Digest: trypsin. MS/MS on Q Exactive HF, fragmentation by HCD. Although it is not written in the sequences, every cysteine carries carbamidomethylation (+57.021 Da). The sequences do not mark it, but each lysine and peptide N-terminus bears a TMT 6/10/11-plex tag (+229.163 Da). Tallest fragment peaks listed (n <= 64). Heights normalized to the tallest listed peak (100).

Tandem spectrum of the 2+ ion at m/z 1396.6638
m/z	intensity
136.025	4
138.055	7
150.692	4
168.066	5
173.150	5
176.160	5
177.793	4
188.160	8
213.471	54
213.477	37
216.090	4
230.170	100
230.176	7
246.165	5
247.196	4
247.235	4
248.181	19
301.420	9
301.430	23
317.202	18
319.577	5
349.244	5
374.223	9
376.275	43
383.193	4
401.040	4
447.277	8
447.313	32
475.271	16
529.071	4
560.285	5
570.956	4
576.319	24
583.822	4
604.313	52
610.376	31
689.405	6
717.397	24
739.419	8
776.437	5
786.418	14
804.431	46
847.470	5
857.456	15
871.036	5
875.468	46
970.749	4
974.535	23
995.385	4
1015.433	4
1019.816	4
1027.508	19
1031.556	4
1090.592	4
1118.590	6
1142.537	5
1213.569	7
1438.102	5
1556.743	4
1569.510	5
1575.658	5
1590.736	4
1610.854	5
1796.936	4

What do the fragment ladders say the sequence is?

For precursor m/z 1396.6638 and charge 2+: neutral mass 2791.313 Da.

The y series is read from the C-terminus and starts from water plus a proton (19.018):
y1 376.275: +357.257 = K(+229.16)
y2 447.313: +71.038 = A
y3 610.376: +163.063 = Y
y4 739.419: +129.043 = E
y6 1027.508: +288.089 = tentatively C(+57.02) + Q, order unknown
y7 1142.537: +115.029 = D
y8 1213.569: +71.032 = A
y(n) 1575.658: +362.089 = a gap (residues unknown)
The last y ion falls 1216.66 short of MH+, which corresponds to a gap (residues unknown)

Reading the b ions from the N-terminus, with a proton (1.007) as the start:
b1 317.202: +316.195 = S with the terminal +229.16
b2 374.223: +57.021 = G
b3 475.271: +101.048 = T
b4 604.313: +129.042 = E
b5 717.397: +113.084 = L/I
b6 804.431: +87.034 = S
b7 875.468: +71.037 = A
b8 974.535: +99.067 = V
b9 1031.556: +57.021 = G
b10 1118.590: +87.034 = S

From b 1118.590, y 1575.658 and the neutral mass: 99.08 = V

From these steps alone: SGTELSAVGSV<362.089>AD<288.089>EYAK. Any L could be I.

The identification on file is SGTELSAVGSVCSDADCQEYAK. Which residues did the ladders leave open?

- C[Carbamidomethyl]SD: calculated 362.090, observed 362.089
- C[Carbamidomethyl]Q: calculated 288.089, observed 288.089
Calculated mass 2791.305 Da; observed 2791.313 Da.

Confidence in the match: confident
Peak annotations: [(230.17, "cleaved tag"), (604.31, "b4"), (804.43, "b6"), (875.47, "b7"), (376.28, "y1"), (447.31, "y2"), (610.38, "y3"), (717.40, "b5"), (576.32, "a4"), (974.54, "b8"), (1027.51, "y6"), (317.20, "b1"), (475.27, "b3"), (857.46, "b7-H2O"), (786.42, "b6-H2O"), (374.22, "b2"), (739.42, "y4"), (447.28, "a3"), (1213.57, "y8"), (689.41, "a5"), (1118.59, "b10"), (776.44, "a6"), (1575.66, "y11"), (847.47, "a7"), (1142.54, "y7"), (1090.59, "a10"), (1031.56, "b9")]